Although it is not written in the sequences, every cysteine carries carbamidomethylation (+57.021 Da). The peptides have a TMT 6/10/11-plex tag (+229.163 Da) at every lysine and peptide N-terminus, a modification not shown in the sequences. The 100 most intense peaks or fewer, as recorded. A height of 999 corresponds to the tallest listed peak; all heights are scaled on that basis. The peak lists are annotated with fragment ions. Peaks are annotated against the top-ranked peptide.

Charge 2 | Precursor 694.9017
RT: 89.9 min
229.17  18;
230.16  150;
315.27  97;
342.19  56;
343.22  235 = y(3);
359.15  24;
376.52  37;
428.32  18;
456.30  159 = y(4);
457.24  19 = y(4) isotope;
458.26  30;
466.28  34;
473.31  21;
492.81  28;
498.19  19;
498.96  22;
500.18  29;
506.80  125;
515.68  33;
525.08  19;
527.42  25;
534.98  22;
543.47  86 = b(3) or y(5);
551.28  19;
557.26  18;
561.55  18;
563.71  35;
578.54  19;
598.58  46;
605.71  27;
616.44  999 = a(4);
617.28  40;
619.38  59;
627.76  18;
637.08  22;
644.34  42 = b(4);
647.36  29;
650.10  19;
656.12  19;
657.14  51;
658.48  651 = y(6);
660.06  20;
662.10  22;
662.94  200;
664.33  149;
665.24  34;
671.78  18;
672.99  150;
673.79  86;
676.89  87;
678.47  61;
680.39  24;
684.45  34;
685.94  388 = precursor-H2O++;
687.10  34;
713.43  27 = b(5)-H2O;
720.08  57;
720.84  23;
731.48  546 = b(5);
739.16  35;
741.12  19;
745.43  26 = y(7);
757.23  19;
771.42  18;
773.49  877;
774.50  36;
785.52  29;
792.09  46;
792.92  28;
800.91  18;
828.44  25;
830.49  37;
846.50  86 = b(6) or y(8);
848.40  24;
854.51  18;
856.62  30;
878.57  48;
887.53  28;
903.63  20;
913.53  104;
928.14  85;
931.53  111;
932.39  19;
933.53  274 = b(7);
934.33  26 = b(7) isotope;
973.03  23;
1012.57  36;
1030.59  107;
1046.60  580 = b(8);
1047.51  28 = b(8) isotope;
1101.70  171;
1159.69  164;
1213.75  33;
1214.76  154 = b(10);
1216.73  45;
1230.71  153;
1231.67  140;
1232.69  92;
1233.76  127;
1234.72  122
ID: SIITSDSLAPR
Estimated probability: 0.55

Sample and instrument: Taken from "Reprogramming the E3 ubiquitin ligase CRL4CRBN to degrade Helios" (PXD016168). The material is from Homo sapiens. Sample details: run type: fraction series; strain: Jurkat; material: cells; health: T-cell acute lymphoblastic leukemia cell line; time: 4 hours; tmt channels: vehicle (DMSO) x3, ALV1 1 µM, ALV2 1 µM; fraction: 8. Proteolysis was carried out with trypsin. The instrument was Orbitrap Fusion Lumos, and the fragmentation method was CID. Expect fragment mass errors of up to 0.5 m/z.